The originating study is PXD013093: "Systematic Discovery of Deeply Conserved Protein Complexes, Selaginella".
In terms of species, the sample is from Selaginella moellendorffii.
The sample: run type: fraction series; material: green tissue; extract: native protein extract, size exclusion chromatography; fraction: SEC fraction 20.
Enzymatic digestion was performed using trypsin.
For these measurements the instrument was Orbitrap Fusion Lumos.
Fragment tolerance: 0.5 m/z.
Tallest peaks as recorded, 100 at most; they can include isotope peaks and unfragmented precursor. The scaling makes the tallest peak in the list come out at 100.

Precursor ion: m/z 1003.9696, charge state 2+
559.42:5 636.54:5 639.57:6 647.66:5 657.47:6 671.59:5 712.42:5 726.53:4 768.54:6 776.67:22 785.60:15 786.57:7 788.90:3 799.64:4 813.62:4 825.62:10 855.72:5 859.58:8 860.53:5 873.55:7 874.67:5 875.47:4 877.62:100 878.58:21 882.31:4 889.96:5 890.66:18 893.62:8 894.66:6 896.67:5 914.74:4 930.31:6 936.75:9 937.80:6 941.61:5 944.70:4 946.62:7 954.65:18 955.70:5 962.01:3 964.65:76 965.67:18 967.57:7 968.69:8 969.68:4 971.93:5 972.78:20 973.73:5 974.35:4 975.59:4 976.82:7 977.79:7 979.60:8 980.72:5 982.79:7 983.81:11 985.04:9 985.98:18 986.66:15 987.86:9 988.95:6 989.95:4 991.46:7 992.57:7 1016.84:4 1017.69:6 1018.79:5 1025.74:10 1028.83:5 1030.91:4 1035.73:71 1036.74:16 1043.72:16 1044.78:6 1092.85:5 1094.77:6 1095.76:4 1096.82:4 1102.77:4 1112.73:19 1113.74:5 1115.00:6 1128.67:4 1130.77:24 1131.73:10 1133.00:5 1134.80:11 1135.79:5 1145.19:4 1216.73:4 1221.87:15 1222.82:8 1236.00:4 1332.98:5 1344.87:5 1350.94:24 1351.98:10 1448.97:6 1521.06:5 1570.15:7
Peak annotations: 877.62 y8+; 964.65 y9+; 1035.73 y10+; 1130.77 b11+; 1350.94 y13+; 878.58 y8+ 13C; 972.78 b9+; 1112.73 b11-H2O+; 954.65 b9-H2O+; 965.67 y9+ 13C; 1043.72 b10+; 1036.74 y10+ 13C; 1221.87 y12+; 1134.80 y11+; 1351.98 y13+ 13C; 825.62 y16++; 1025.74 b10-H2O+; 1131.73 b11+ 13C; 859.58 y8-H2O+; 1222.82 y12+ 13C; 873.55 b8+; 946.62 y9-H2O+; 786.57 b7+; 768.54 b7-H2O+; 1017.69 y10-H2O+; 657.47 b6+; 639.57 b6-H2O+; 1044.78 b10+ 13C; 973.73 b9+ 13C; 1135.79 y11+ 13C; 874.67 b8+ 13C; 955.70 b9-H2O+ 13C; 1113.74 b11-H2O+ 13C; 636.54 y5+; 1102.77 a11+; 944.70 a9+
Rank 1: EDLEGIESVASPGSFQGER
ID confidence: 99%
Molecular formula: C84H131N23O34; Calculated monoisotopic mass: 2005.9229 Da; Precursor mass error: +0.9 ppm; Bond coverage: 8 of 18; Neutral mass: 2005.925 Da